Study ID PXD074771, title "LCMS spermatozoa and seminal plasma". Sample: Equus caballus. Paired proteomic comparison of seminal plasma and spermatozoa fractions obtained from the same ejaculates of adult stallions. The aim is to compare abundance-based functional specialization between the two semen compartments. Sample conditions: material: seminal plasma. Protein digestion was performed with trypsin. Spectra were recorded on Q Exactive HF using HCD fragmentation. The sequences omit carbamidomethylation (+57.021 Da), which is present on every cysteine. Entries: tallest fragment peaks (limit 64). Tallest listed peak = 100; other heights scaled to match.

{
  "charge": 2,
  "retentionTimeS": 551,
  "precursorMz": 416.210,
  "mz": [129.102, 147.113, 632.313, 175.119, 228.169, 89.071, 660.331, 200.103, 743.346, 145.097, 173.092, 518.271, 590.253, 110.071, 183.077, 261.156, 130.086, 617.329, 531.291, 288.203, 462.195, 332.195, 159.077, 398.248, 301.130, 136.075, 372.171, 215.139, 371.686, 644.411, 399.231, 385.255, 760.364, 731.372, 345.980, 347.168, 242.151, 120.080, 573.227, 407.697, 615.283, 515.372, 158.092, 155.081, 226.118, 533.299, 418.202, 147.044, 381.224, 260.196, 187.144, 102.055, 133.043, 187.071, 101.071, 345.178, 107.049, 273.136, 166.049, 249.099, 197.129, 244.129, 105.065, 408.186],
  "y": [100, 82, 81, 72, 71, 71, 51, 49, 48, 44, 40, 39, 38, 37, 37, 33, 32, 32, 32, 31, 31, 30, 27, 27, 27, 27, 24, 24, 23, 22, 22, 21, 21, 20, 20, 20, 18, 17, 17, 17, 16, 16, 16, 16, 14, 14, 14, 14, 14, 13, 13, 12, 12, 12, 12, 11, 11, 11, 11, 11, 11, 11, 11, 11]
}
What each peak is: y1 +K = 147.113, y2 +N = 261.156, y3 +A = 332.195, y4 +W = 518.271, y5 +N = 632.313, y6 +Q = 760.364, b2 +AQ = 200.103, y1-H2O = 129.102, y1-NH3 = 130.086, y2-NH3 = 244.129, y5-NH3 = 615.283, y6-NH3 = 743.346, b2-NH3 = 183.077, parent-NH3++ = 407.697, imm(Q) = 101.071
Match: AQNWANK
Confidence in the match: 0.99
Modified residues: none
Chemical formula: C36H54N12O11
Monoisotopic mass: 830.4035 Da
Bonds covered: 6 of 6
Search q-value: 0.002
Order not shown by the fragments: none